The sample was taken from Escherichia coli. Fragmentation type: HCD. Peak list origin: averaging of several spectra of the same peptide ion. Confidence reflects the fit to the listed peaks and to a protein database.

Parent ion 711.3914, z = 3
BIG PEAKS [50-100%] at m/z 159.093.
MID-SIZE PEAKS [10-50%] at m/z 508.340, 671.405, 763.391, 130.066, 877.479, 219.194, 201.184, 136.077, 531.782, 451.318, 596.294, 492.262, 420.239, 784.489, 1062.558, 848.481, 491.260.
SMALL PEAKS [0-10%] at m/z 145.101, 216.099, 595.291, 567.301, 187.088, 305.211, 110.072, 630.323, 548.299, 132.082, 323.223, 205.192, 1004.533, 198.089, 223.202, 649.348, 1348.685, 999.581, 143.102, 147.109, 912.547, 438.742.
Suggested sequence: (itraq8)-DQTGGLWASGALYGK(itraq8) 99%
Modified residues: an iTRAQ 8-plex tag on the N-terminus and an iTRAQ 8-plex tag on K15
Elemental formula: C82[13C]14H150N24[15N]2O28
Calculated mass: 2131.1523 Da
Explained intensity: 56%
Cleavages seen: 11 of 14
Residues the ladder does not order: L6-W7, G10-A11
Peak labels: 136.077 is immonium Y, 159.093 is immonium W, 198.089 is internal-TGG-H2O, 216.099 is internal-TGG, 305.211 is whole tag, 420.239 is b1, 451.318 is y1, 508.340 is y2, 548.299 is b2, 649.348 is b3, 671.405 is y3, 763.391 is b5, 784.489 is y4, 912.547 is y6, 999.581 is y7, 1062.558 is b7, 1348.685 is b11